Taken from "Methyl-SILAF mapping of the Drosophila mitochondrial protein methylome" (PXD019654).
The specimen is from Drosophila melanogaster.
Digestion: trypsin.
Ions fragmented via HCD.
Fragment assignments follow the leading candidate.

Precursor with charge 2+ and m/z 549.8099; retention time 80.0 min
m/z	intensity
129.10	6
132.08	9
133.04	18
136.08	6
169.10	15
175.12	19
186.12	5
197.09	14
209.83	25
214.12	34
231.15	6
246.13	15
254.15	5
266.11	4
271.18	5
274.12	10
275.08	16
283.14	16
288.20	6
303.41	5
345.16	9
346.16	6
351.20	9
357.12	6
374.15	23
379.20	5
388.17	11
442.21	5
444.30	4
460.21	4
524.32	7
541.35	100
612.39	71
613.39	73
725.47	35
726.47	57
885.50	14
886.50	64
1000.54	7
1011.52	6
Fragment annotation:
ion	m/z
immonium C(cam)	133.04
internal AP	169.10
y1	175.12
a2	186.12
b2-17	197.09
b2	214.12
internal C[Carbamidomethyl]L-28	246.13
internal PGV	254.15
y5^2	271.18
internal C[Carbamidomethyl]L	274.12
internal NC[Carbamidomethyl]	275.08
y2	288.20
internal C[Carbamidomethyl]LA	345.16
a3	346.16
b3-17	357.12
b3	374.15
internal NC[Carbamidomethyl]L	388.17
internal C[Carbamidomethyl]LAP	442.21
y4	444.30
y5-17	524.32
y5	541.35
y6	612.39
y7	725.47
y8	885.50
First choice: VNC[Carbamidomethyl]LAPGVIR
Confidence: high, 99%
PTMs: carbamidomethylation on C3
Molecular formula: C47H83N15O13S
Theoretical neutral mass: 1097.6015 Da
Explained intensity: 60%
Bonds covered: 7 of 9
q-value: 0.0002
Source protein: Dehydrogenase/reductase 4 (Dhrs4, Q9VRJ4)
Residues: 246-255
Measured neutral mass: 1097.605 Da